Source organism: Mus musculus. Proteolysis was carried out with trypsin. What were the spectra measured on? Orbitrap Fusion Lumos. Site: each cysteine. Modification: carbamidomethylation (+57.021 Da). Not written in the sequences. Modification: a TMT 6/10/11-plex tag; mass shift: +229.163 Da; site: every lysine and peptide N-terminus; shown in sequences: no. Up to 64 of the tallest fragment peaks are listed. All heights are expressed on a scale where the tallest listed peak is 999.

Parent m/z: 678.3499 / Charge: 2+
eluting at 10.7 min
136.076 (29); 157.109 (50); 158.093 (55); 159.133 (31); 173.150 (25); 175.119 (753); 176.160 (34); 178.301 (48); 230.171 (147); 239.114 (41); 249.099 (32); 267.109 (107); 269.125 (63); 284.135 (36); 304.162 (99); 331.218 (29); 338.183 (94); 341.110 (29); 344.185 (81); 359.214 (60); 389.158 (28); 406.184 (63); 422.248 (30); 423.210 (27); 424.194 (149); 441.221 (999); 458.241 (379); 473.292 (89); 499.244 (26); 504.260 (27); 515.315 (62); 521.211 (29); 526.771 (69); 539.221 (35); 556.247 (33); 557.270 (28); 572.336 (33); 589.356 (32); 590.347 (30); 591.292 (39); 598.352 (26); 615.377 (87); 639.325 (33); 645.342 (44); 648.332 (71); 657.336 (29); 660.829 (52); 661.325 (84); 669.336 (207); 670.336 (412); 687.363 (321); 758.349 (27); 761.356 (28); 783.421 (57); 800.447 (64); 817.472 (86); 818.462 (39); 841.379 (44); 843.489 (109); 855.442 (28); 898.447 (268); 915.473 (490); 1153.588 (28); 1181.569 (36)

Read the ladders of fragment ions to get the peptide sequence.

The precursor sits at m/z 678.3499 with charge 2+, so the neutral mass is 1354.685 Da.

y ladder as read from the C-terminus, with water plus a proton (19.018) as the base:
y1 175.119: +156.101 = R
y2 304.162: +129.043 = E
y3 441.221: +137.059 = H
y4 556.247: +115.026 = a mass that would fit D
y5 669.336: +113.089 = L/I
y7 841.379: +172.043 = a gap consistent with D + G
Difference between MH+ and the last y ion: 514.31 = a gap consistent with E + R, or V + W, after taking off the terminal +229.16

From the N-terminus, the b series, with one proton (1.007) as its origin:
b1 359.214: +358.207 = E with the terminal +229.16
b2 515.315: +156.101 = R
b3 572.336: +57.021 = G
b4 687.363: +115.027 = D
b5 800.447: +113.084 = L/I
b6 915.473: +115.026 = a mass that would fit D
b8 1181.569: +266.096 = a gap consistent with E + H
From: last b ion; to: whole peptide (MH+ - H2O); difference: 156.11 = R

Combined: ERGDL{115.026}HER. These steps give only the mass of each gap. L is written for L/I.

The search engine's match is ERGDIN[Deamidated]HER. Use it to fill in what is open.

115.026: N[Deamidated], 115.027 by calculation
Whole peptide: calculated 1354.679 Da, measured 1354.685.

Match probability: 99%
Assigned peaks: 157.109 = y1-H2O | 158.093 = y1-NH3 | 175.119 = y1 | 230.171 = intact tag | 239.114 = int(HE-CO) | 249.099 = int(HE-H2O) | 267.109 = int(HE) | 304.162 = y2 | 331.218 = a1 | 344.185 = b4²⁺ | 359.214 = b1 | 423.210 = y3-H2O | 424.194 = y3-NH3 | 441.221 = y3 | 458.241 = b6²⁺ | 499.244 = y8²⁺ | 515.315 = b2 | 526.771 = b7²⁺ | 539.221 = y4-NH3 | 556.247 = y4 | 572.336 = b3 | 591.292 = b8²⁺ | 669.336 = y5 | 670.336 = b4-NH3 | 687.363 = b4 | 783.421 = b5-NH3 | 800.447 = b5 | 841.379 = y7 | 898.447 = b6-NH3 | 915.473 = b6 | 1153.588 = a8 | 1181.569 = b8